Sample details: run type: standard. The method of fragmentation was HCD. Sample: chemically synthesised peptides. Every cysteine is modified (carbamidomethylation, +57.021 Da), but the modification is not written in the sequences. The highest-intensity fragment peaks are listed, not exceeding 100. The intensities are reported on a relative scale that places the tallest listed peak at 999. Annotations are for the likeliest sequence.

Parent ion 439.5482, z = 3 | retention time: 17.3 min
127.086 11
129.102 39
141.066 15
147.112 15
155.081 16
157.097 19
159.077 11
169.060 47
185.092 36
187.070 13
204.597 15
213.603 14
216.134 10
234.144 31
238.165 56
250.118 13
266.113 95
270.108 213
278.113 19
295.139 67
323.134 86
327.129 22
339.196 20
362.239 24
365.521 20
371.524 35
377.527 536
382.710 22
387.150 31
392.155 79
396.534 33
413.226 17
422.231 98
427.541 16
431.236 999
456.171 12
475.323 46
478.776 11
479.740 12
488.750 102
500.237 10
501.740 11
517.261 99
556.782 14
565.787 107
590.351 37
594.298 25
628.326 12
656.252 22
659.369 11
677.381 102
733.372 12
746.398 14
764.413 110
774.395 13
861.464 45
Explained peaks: {"y1": 147.112, "y2": 234.144, "y3": 362.239, "y4": 475.323, "y4 2+": 238.165, "y5": 590.351, "y6": 677.381, "y6 2+": 339.196, "y7": 764.413, "y7 2+": 382.710, "y8": 861.464, "y8 2+": 431.236, "y9 2+": 488.750, "y10 2+": 517.261, "y11 2+": 565.787, "y11 3+": 377.527, "y12 2+": 594.298, "y12 3+": 396.534, "b2": 187.070, "b5": 456.171, "y1-H2O": 129.102, "y2-H2O": 216.134, "y6-H2O": 659.369, "y7-H2O": 746.398, "y8-H2O 2+": 422.231, "y9-H2O 2+": 479.740, "y11-H2O 2+": 556.782, "b2-H2O": 169.060, "b3-H2O": 266.113, "b4-H2O": 323.134, "a2": 159.077, "internal GP-CO": 127.086, "internal GP": 155.081, "internal PS-CO": 157.097, "internal PS": 185.092, "internal PGD": 270.108, "internal GPGD": 327.129, "internal DPSS": 387.150, "internal PSSDL": 500.237, "internal PSSDLK": 628.326}
Interpretation: EGPGDPSSDLKSK
Assignment confidence: confident
Molecular formula: C54H89N15O23 | Precursor error: -2.1 ppm | Bonds covered: 12 of 12 | Stretches of unproven order: none